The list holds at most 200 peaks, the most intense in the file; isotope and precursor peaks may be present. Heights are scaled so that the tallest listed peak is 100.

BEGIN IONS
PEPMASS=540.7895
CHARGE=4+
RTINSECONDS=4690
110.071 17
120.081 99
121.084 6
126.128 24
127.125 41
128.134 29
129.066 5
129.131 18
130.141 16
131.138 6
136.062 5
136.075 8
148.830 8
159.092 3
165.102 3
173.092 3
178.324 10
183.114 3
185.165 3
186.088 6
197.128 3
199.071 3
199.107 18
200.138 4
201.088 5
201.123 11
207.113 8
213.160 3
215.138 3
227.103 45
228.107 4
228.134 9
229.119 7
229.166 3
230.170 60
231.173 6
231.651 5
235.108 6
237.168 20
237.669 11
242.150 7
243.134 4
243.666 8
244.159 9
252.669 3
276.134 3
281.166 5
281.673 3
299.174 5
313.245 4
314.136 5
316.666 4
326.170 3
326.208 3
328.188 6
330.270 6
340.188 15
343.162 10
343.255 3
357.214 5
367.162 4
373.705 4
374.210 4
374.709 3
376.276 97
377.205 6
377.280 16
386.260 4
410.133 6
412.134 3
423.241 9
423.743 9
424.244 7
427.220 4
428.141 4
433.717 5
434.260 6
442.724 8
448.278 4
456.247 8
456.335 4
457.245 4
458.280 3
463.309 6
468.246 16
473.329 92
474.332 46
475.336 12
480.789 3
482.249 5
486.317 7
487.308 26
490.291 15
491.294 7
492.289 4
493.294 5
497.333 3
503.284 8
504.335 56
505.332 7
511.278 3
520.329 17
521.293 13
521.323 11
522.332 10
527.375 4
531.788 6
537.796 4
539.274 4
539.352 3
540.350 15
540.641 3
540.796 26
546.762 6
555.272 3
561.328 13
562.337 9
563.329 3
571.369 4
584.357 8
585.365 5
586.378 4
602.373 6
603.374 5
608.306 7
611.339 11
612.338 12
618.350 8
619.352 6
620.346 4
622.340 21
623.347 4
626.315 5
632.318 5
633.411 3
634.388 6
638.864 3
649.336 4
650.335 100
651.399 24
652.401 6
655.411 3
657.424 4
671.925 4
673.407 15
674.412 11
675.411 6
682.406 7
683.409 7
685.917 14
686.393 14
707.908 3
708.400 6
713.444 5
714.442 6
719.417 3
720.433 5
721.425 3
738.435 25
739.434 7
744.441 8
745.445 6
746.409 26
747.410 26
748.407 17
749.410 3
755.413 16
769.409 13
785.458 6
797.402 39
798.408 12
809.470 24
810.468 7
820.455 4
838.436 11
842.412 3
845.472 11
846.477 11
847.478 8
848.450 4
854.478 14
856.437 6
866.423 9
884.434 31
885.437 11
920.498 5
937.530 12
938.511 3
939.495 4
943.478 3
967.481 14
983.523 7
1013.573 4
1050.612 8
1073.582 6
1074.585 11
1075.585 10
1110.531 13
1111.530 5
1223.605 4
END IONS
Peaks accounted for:
  376.276 y1 +K(tmt)
  504.335 y2 +Q
  252.669 y2 2+
  651.399 y3 +F
  326.208 y3 2+
  738.435 y4 +S
  809.470 y5 +A
  937.530 y6 +Q
  1050.612 y7 +L
  638.864 y9 2+ +PE
  434.260 b2 +(tmt)-FG
  521.293 b3 +S
  650.335 b4 +E
  797.402 b5 +F
  884.434 b6 +S
  1110.531 b8 +PE
  1223.605 b9 +L
  487.308 y2-NH3
  244.159 y2-NH3 2+
  920.498 y6-NH3
  503.284 b3-H2O
  632.318 b4-H2O
  866.423 b6-H2O
  493.294 a3
  622.340 a4
  769.409 a5
  856.437 a6
  199.107 int PE-CO
  207.113 int FS-CO
  215.138 int EL-CO
  227.103 int PE
  235.108 int FS
  242.150 int LQ
  243.134 int EL
  276.134 int FQ
  314.136 int SPE
  340.188 int PEL
  427.220 int SPEL
  468.246 int PELQ
  626.315 int PELQAS
  120.081 Imm-F
  230.170 whole tag
  126.128 tag reporter
  127.125 tag reporter
  128.134 tag reporter
  129.131 tag reporter
  130.141 tag reporter
  131.138 tag reporter
  121.084 Imm-F isotope
  228.107 int PE isotope
  231.173 whole tag isotope
  377.280 y1 isotope
  623.347 a4 isotope
  652.401 y3 isotope
  739.434 y4 isotope
  798.408 b5 isotope
  810.468 y5 isotope
  885.437 b6 isotope
  1111.530 b8 isotope
Best candidate: (tmt)-FGSEFSPELQASFQK(tmt)
Est. probability: 99%
Elemental formula: C94[13C]8H152N20[15N]2O29 | Calculated mass: 2159.1305 Da | Explained intensity: 50% | Bond coverage: 12 of 14 | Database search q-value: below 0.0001 | From protein: Hemoglobin fetal subunit beta (P02081) | Protein's organism: Bos taurus
Apparently also in the isolation window: (tmt)-M(ox)IAGQVLDINLAAEPK(tmt) [z=4] - y2 473.329, b2 490.291, b3 561.328, y3 602.373, b4 618.350, y4 673.407, y5 744.441, b5 746.409, b6 845.472, b8 1073.582

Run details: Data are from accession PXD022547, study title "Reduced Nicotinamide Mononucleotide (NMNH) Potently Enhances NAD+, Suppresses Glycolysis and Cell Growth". The material is from Homo sapiens. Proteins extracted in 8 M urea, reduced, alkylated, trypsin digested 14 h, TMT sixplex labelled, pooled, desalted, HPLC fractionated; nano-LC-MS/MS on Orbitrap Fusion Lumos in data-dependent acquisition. Recorded for this sample: material: cultured cells. Proteolysis: trypsin. Run on Orbitrap Fusion Lumos, fragmented with HCD.